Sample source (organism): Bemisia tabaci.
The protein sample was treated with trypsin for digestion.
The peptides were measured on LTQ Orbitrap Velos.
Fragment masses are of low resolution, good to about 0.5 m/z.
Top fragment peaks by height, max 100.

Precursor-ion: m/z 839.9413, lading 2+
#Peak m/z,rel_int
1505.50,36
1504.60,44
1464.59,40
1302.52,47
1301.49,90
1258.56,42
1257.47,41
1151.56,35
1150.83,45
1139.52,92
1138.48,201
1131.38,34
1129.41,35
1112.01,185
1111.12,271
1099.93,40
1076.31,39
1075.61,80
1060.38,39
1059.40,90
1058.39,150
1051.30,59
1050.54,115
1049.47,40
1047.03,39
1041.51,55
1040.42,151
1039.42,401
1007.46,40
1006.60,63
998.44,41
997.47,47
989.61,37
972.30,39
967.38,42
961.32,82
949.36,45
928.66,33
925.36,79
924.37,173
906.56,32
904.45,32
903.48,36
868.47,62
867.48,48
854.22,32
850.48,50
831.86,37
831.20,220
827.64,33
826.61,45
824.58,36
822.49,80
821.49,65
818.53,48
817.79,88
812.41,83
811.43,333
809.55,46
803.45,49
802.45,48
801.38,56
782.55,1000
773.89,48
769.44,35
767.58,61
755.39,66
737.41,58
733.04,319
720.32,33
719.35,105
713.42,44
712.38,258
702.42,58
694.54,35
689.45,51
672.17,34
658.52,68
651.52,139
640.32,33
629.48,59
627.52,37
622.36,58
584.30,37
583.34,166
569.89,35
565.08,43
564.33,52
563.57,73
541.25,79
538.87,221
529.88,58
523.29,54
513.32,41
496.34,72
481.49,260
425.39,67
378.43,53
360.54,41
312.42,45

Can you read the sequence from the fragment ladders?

The precursor ion (m/z 839.9413, charge 2+) has a neutral mass of 1677.868 Da.

y series, C-terminal end first, starting from the mass of water plus a proton (19.018):
y? 496.34: +477.32 = residues left unassigned
y? 583.34: +87.00 = S
y? 712.38: +129.04 = E
y? 811.43: +99.05 = V
y? 924.37: +112.94 = L/I
y? 1039.42: +115.05 = D
y? 1138.48: +99.06 = V
y? 1301.49: +163.01 = Y
y? 1464.59: +163.10 = Y
Whole peptide (MH+) minus the last y ion: 214.29 = a mass that would fit D + V, or L/I + T

The b ladder begins at 1.007 (a proton) and is read from the N-terminus:
b? 541.25: +540.24 = residues left unassigned
b? 640.32: +99.07 = V
b? 755.39: +115.07 = D
b? 868.47: +113.08 = L/I
b? 967.38: +98.91 = V
b? 1504.60: +537.22 = residues left unassigned
End of the b ladder to MH+ - H2O: 156.26 = R

b 1504.60 plus y 496.34 differs from the neutral mass plus two protons by 321.06 = residues left unassigned

The steps fix [214.29 Da]YYVDLVES[321.06 Da]R, where a mass stands for residues that they leave open. L stands for leucine or isoleucine, which have the same mass.

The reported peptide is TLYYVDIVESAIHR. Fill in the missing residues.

TL accounts for the 214.29 gap (calc. 214.132).
AIH accounts for the 321.06 gap (calc. 321.180).
Its calculated mass is 1677.873 Da, and the precursor gives 1677.868.

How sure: 99%
Peak annotations: 496.34: y4, 541.25: b4, 583.34: y5, 584.30: y5 iso1, 640.32: b5, 651.52: y11++, 712.38: y6, 713.42: y6 iso1, 733.04: y12++, 755.39: b6, 811.43: y7, 812.41: y7 iso1, 868.47: b7, 924.37: y8, 925.36: y8 iso1, 949.36: b8-H2O, 967.38: b8, 1039.42: y9, 1040.42: y9 iso1, 1138.48: y10, 1139.52: y10 iso1, 1301.49: y11, 1302.52: y11 iso1, 1464.59: y12, 1504.60: b13, 1505.50: b13 iso1